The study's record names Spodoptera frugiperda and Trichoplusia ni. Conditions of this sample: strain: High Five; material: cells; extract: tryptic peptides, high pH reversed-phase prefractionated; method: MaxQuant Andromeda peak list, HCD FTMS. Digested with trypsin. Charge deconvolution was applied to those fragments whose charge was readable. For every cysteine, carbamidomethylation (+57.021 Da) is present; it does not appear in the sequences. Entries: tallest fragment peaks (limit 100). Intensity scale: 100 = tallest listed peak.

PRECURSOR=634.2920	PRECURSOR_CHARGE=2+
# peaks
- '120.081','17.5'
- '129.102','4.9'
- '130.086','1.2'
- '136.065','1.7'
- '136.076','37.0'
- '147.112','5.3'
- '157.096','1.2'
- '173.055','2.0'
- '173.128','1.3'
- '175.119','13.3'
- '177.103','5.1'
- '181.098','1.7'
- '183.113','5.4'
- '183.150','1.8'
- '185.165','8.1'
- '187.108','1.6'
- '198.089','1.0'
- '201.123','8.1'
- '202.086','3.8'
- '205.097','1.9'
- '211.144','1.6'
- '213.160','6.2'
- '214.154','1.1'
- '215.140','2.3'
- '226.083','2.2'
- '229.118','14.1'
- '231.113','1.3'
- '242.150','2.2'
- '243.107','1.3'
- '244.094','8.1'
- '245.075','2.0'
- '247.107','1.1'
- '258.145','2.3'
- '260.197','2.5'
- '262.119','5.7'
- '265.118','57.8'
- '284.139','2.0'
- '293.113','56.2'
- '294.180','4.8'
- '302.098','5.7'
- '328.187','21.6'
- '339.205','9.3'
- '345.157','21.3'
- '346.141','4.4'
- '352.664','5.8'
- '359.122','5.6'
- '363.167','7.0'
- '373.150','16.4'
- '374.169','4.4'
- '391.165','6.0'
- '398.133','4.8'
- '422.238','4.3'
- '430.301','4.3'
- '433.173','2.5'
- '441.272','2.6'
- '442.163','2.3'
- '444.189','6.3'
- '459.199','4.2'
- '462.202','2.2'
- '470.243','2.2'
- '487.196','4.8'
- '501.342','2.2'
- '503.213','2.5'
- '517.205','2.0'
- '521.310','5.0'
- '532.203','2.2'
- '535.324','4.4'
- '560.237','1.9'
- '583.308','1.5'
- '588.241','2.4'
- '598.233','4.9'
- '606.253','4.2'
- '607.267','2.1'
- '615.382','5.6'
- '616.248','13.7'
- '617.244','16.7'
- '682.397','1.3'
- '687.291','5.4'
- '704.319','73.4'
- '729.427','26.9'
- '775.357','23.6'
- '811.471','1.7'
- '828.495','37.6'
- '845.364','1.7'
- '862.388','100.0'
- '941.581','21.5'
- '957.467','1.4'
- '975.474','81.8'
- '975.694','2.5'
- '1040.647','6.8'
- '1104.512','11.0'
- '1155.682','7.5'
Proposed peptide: YEISAPWMDR, tentative or YELSAPWMDR, tentative
Leucine and isoleucine cannot be told apart here.
Neutral mass: 1266.569 Da
Peaks accounted for for the first candidate: 136.08 is imm Y | 173.13 is IS-CO internal | 175.12 is y1 | 183.11 is IS-H2O internal | 201.12 is IS internal | 265.12 is a2 | 284.14 is PW internal | 293.11 is b2 | 352.66 is y5++ | 607.27 is y4 | 687.29 is y5-NH3 | 704.32 is y5 | 775.36 is y6 | 845.36 is y7-NH3 | 862.39 is y7 | 957.47 is y8-H2O | 975.47 is y8 | 1104.51 is y9